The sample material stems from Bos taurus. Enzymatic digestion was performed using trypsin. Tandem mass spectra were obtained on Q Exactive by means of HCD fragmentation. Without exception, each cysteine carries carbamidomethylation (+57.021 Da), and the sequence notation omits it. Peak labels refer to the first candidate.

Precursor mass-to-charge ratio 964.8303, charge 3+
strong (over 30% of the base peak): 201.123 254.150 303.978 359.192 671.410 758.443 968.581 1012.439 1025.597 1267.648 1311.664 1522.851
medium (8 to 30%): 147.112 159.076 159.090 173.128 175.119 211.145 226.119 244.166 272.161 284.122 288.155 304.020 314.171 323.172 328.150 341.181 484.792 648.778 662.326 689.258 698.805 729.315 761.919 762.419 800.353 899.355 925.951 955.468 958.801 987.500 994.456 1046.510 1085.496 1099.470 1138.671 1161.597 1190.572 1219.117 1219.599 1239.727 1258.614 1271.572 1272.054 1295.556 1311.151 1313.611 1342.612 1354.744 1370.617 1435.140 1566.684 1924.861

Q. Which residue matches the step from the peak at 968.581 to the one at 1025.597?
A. The gap equals 57.016 and corresponds to glycine (G), which has a residue mass of 57.021.

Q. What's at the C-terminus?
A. Lysine (K)

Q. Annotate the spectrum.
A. y1 147.112, b2 159.076, internal-SL-28 173.128, internal-SL 201.123, internal-IP 211.145, internal-PAG 226.119, a3 244.166, b3-18 254.150, b3 272.161, internal-PDA 284.122, internal-SLS 288.155, b4-18 341.181, b4 359.192, y10(2+) 484.792, y7 671.410, y8 758.443, y16(2+) 761.919, y16(2+) iso1 762.419, y10 968.581, y11 1025.597, y12 1138.671, y23(2+) 1161.597, y24(2+) 1219.117, y13 1239.727, b26-18(2+) 1258.614, y25(2+) 1267.648, y26(2+) 1311.151, y26(2+) iso1 1311.664, y14 1354.744, b13 1370.617, y16 1522.851, b19 1924.861

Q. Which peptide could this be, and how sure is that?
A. ASLSPDASDFEHIPADTLGPLSPAGSLVK [0.99]

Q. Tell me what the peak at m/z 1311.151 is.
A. At m/z 1311.151 the ion is y26(2+), which denotes the last 26 residues (SPDASDFEHIPADTLGPLSPAGSLVK), charge 2+.